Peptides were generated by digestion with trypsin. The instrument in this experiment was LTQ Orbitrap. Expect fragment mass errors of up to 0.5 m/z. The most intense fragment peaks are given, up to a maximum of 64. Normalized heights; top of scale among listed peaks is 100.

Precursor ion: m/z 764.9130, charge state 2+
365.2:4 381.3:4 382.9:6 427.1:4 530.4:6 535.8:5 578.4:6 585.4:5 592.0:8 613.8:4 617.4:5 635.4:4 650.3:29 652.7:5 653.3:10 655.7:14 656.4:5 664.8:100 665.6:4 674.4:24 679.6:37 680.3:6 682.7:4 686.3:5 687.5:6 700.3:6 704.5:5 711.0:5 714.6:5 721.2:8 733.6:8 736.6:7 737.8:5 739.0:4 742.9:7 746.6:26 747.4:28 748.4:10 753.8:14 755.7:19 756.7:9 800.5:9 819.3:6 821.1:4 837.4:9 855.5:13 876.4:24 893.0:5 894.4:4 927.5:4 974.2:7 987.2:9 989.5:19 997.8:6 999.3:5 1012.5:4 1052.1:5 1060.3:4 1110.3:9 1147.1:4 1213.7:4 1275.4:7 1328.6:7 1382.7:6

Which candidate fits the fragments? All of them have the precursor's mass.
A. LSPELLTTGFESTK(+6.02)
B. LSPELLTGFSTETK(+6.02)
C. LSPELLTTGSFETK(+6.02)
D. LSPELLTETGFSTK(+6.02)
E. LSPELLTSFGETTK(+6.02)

Option C: LSPELLTTGSFETK(+6.02).

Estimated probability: 99%
Peak labels: y3-H2O (365.2); b4 (427.1); y4 (530.4); y5 (617.4); b6-H2O (635.4); b6 (653.3); y12²⁺ (664.8); y6 (674.4); prec-H2O²⁺ (755.7); b8-H2O (837.4); b8 (855.5); y8 (876.4); b9-H2O (894.4); y9 (989.5); y11-H2O (1213.7); b12 (1275.4); y12 (1328.6)